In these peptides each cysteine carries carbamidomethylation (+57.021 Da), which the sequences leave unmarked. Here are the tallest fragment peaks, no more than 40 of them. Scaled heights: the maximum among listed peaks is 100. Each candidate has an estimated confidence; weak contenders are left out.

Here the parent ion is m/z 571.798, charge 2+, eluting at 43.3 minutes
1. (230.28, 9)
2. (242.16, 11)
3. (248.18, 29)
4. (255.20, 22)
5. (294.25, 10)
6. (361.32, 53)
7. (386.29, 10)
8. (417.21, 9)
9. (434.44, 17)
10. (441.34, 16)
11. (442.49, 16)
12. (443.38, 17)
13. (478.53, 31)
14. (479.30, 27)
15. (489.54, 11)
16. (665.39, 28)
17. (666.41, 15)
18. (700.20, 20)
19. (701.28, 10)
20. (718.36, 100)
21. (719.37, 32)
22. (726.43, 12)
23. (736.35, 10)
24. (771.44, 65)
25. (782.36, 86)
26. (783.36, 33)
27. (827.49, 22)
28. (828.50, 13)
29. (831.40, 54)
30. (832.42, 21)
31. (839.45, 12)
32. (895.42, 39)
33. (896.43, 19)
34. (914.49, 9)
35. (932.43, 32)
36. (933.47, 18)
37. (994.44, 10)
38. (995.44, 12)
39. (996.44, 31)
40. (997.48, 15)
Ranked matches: {"M(+15.99)RIYSDITK": 0.99}
PTMs: oxidation on M1; Elemental formula: C49H83N13O16S; Calculated monoisotopic mass: 1141.5801 Da; Intensity explained: 35%; Bond coverage: 6 of 8; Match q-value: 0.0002
Marked peaks: 248.18 y2; 361.32 y3; 417.21 b3; 726.43 y6; 782.36 b6; 783.36 b6 iso1; 839.45 y7; 895.42 b7; 896.43 b7 iso1; 995.44 y8; 996.44 b8; 997.48 b8 iso1

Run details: Experimental condition: organism: Bdellovibrio bacteriovorus; material: cells; extract: sucrose gradient top fraction (soluble cytosolic proteins); method: LTQ Orbitrap Velos, CID, 120 min stepped gradient. Proteins were proteolysed with trypsin. Fragmentation method: CID. Fragments were measured at unit resolution, so match them within 0.5 m/z.